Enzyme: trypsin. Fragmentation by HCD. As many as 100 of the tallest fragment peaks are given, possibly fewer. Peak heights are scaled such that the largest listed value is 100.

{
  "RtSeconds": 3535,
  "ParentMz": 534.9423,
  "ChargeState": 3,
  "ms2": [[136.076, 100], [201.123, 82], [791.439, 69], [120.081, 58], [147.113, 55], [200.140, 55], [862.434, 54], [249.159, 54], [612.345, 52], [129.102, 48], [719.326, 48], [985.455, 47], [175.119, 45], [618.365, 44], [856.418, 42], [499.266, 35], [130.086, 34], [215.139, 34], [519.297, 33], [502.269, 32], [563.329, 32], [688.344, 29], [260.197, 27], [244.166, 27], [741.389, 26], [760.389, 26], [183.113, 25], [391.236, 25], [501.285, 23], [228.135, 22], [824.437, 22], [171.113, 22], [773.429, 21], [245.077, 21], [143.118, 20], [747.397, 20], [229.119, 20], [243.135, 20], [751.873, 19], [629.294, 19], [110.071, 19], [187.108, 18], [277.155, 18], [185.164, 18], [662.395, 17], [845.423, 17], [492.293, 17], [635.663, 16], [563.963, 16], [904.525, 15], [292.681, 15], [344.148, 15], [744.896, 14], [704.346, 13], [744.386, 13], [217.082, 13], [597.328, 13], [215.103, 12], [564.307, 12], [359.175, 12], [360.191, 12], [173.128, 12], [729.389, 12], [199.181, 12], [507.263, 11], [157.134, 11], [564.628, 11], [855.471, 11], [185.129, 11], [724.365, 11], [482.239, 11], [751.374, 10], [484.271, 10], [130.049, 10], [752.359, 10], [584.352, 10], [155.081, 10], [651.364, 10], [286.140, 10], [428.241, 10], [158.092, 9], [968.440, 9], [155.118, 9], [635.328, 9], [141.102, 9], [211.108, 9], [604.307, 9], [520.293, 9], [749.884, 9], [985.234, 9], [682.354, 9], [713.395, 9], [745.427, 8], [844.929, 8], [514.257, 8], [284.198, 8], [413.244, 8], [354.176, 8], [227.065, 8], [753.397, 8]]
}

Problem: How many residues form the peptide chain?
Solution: The peptide is 13 residues long.

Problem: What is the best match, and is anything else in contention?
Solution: NIRDLEDEVQMLK, 99%

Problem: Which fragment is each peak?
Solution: 147.113 y1 | 200.140 a2 | 862.434 y7 | 612.345 b5 | 129.102 y1-H2O | 985.455 b8 | 618.365 y5 | 856.418 b7 | 499.266 b4 | 130.086 y1-NH3 | 519.297 y4 | 502.269 y4-NH3 | 688.344 y11(2+) | 260.197 y2 | 741.389 b6 | 391.236 y3 | 501.285 y4-H2O | 228.135 b2 | 747.397 y6 | 344.148 int DEV | 744.896 y12(2+) | 359.175 int VQM | 729.389 y6-H2O | 724.365 b6-NH3 | 482.239 b4-NH3 | 584.352 a5 | 968.440 b8-NH3 | 211.108 b2-NH3 | 713.395 a6

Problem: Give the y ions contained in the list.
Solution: y1, y2, y3, y4, y5, y6, y7, y11 and y12.

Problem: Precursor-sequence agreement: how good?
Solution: The calculated m/z comes out at 534.9434, for an error of -2.0 ppm.

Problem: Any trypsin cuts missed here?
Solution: The peptide has 1, after R3.

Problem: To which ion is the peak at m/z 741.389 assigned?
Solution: m/z 741.389: b6, the first 6 residues (NIRDLE), charge 1+.